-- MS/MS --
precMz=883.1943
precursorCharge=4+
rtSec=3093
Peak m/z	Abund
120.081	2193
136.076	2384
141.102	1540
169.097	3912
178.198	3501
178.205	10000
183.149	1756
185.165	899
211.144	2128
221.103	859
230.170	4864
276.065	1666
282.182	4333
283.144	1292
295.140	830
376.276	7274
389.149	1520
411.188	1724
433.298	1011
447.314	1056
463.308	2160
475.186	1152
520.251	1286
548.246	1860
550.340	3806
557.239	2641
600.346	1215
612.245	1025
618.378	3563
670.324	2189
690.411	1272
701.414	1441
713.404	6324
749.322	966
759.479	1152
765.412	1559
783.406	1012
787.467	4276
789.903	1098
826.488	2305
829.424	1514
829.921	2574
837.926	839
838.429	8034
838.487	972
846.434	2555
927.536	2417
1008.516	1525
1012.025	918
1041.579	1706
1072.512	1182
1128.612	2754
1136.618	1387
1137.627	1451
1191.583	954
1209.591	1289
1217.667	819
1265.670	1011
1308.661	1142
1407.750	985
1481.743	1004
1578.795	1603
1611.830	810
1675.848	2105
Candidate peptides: {"IPAIC[Carbamidomethyl]DIPTEM[Oxidation]HISFLPPSEHSNTLYSSK[TMT6plex]": 0.90}
Chemical formula: C154[13C]4H246N37[15N]O49S2
Monoisotopic mass: 3528.7472 Da
Precursor error: +0.3 ppm
Intensity explained: 62%
Bonds covered: 17 of 28
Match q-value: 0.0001
Source protein: Aldehyde oxidase 1 (Aox1, O54754)
Position in protein: 1233-1261
Precursor neutral mass: 3528.748 Da
Ion assignments: 120.081 (imm. F), 136.076 (imm. Y), 141.102 (int(PA-CO)), 169.097 (int(PA)), 183.149 (a2), 211.144 (b2), 230.170 (whole tag), 276.065 (int(C[Carbamidomethyl]D)), 282.182 (b3), 376.276 (y1), 389.149 (int(IC[Carbamidomethyl]D)), 411.188 (int(PPSE)), 463.308 (y2), 475.186 (int(PTEM[Oxidation])), 548.246 (int(PPSEH)), 550.340 (y3), 557.239 (int(PAIC[Carbamidomethyl]D)), 612.245 (int(PTEM[Oxidation]H)), 670.324 (b6), 713.404 (y4), 783.406 (b7), 789.903 (y12²⁺), 826.488 (y5), 829.424 (y13-H2O²⁺), 829.921 (y13-NH3²⁺), 838.429 (y13²⁺), 927.536 (y6), 1012.025 (y16²⁺), 1041.579 (y7), 1128.612 (y8), 1265.670 (y9), 1481.743 (y11), 1578.795 (y12), 1675.848 (y13)

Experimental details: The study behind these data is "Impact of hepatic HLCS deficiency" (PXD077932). Origin (species): Mus musculus. Study of how liver-specific loss of the biotin ligase Hlcs, which removes all biotin-dependent carboxylation, changes the liver proteome. Livers of 24 h fasted Hlcs floxed mice injected with eGFP (control) or iCre virus were pooled in one TMT 10-plex set and fractionated into 24 fractions. Conditions of this sample: run type: fraction series; material: liver; genotype: Hlcs floxed; time: 24 h fasted; tmt mix: eGFP-injected control and iCre-injected Hlcs liver knockout; fraction: 2. Peptides were generated by digestion with trypsin. Measured on Orbitrap Fusion Lumos (HCD).